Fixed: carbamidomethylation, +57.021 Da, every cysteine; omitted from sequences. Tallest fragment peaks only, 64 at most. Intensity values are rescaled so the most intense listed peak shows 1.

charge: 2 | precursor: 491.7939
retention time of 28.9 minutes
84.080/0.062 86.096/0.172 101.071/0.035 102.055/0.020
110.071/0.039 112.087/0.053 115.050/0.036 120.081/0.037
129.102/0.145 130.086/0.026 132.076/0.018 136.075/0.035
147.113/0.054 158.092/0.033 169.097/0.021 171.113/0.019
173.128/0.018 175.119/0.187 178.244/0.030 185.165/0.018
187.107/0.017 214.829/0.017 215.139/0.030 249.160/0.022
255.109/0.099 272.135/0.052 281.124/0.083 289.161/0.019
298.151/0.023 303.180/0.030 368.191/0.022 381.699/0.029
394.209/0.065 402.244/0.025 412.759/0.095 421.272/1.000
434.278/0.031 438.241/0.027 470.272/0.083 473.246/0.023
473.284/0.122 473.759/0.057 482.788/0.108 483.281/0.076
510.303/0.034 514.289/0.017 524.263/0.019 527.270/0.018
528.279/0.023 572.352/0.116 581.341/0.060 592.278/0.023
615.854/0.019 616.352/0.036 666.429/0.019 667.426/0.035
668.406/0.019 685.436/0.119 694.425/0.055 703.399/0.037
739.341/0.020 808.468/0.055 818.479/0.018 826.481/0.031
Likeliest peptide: (+26.02)-DRLVAINR
Reliability: very likely, 85%
Intensity explained: 65%
Backbone bonds with an ion: 7 of 7
Source protein: Small ribosomal subunit protein uS5 (rpsE, A0A1P8JJQ5)
Position in protein: 16-23
Neutral mass: 981.573 Da
Assignments: [(175.119, "y1"), (289.161, "y2"), (402.244, "y3"), (473.284, "y4"), (572.352, "y5"), (685.436, "y6"), (421.272, "y7²⁺"), (298.151, "b2"), (510.303, "b4"), (581.341, "b5"), (694.425, "b6"), (808.468, "b7"), (158.092, "y1-NH3"), (272.135, "y2-NH3"), (668.406, "y6-NH3"), (412.759, "y7-NH3²⁺"), (281.124, "b2-NH3"), (394.209, "b3-NH3"), (666.429, "a6"), (482.788, "p-H2O²⁺"), (483.281, "p-NH3²⁺"), (171.113, "internal VA"), (86.096, "immonium L/I"), (112.087, "immonium R-NH3")]

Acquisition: Species: Prevotella intermedia ATCC 25611 = DSM 20706. Conditions of this sample: strain: ATCC 25611; medium: brain-heart infusion and tryptic soy broth with hemin, vitamin K and cysteine; time: 24 h growth. Protease for the digest: trypsin. What were the spectra measured on? Orbitrap Fusion Lumos.